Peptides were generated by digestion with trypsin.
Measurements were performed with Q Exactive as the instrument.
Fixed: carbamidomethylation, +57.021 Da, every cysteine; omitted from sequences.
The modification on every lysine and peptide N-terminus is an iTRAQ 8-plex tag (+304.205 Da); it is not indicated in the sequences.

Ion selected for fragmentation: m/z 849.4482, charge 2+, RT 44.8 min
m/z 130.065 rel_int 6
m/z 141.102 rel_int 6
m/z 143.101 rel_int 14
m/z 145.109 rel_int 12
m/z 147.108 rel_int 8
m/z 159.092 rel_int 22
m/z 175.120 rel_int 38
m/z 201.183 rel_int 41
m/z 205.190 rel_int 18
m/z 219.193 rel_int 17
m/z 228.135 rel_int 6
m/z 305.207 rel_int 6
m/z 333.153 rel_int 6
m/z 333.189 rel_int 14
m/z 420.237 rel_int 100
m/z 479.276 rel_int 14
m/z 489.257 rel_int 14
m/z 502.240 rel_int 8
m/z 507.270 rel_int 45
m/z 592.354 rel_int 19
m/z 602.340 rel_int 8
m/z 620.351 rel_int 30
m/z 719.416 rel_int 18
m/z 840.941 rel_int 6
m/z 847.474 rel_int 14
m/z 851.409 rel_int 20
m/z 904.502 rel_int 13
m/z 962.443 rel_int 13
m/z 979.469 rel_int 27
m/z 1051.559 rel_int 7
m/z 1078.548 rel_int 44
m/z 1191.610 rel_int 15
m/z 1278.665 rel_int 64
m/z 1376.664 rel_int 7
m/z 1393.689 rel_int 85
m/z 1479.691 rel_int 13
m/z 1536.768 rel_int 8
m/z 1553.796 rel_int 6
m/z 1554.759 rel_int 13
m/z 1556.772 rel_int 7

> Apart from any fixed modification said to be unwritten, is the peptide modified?
No, there is none to report.

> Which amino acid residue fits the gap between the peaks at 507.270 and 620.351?
The separation is 113.081, consistent with leucine or isoleucine (L/I) at residue mass 113.084.

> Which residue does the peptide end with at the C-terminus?
R, arginine.

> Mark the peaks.
159.092 imm(W), 175.120 y1, 228.135 internal VQ, 333.153 internal QGF, 333.189 y3, 420.237 b1, 479.276 a2, 489.257 b2-H2O, 502.240 y4-NH3, 507.270 b2, 592.354 a3, 602.340 b3-H2O, 620.351 b3, 719.416 b4, 840.941 precursor-NH3^2, 847.474 b5, 851.409 y7, 904.502 b6, 962.443 y8-NH3, 979.469 y8, 1051.559 b7, 1078.548 y9, 1191.610 y10, 1278.665 y11

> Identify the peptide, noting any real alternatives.
DSIVQGFQWGTR (secure)

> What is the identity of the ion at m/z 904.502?
At m/z 904.502 the ion is b6, which denotes the first 6 residues (DSIVQG), charge 1+.

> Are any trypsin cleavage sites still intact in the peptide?
Missed cleavages: none.